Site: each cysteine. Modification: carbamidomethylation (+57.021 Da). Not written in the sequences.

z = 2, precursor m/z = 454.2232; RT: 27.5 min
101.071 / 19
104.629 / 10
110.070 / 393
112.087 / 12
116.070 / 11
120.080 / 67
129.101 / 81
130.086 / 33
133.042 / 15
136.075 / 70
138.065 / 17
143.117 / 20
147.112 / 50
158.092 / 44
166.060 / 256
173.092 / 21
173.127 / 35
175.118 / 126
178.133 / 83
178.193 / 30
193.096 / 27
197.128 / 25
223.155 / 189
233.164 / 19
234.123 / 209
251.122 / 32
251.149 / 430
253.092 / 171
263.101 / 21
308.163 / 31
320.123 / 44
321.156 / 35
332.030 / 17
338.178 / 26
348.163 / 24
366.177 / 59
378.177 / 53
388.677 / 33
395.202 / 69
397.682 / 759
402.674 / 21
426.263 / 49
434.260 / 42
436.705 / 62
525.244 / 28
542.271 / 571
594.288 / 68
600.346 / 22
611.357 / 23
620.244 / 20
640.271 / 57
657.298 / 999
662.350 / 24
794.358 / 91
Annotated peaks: immonium H at 110.070; immonium R-NH3 at 112.087; immonium F at 120.080; immonium Y at 136.075; y1-NH3+ at 158.092; y1+ at 175.118; a2+ at 223.155; b2+ at 251.149; internal-HD at 253.092; internal-DF at 263.101; internal-DFG at 320.123; y2-NH3+ at 321.156; y2+ at 338.178; b3-H2O+ at 348.163; b3+ at 366.177; y3-NH3+ at 378.177; y6-H2O++ at 388.677; y3+ at 395.202; y6++ at 397.682; y4-NH3+ at 525.244; y4+ at 542.271; y5-NH3+ at 640.271; y5+ at 657.298; y6+ at 794.358
Peptide: LHDFGYR
Posterior probability: 0.99
Formula: C42H58N12O11
Calculated monoisotopic mass: 906.4348 Da
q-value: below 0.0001
Protein match: Nicotinamide phosphoribosyltransferase (NAMPT, P43490)
Precursor neutral mass: 906.432 Da
Residues the ladder does not order: none

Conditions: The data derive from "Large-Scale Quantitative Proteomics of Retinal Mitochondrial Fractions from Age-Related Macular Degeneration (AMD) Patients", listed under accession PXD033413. Sample from Homo sapiens. Sample details: material: retinal pigment epithelium, organelle-enriched fraction; clinical group: early AMD (Minnesota Grading System stage 2). Cleaved with trypsin. Tandem mass spectra were obtained on Orbitrap Fusion Lumos.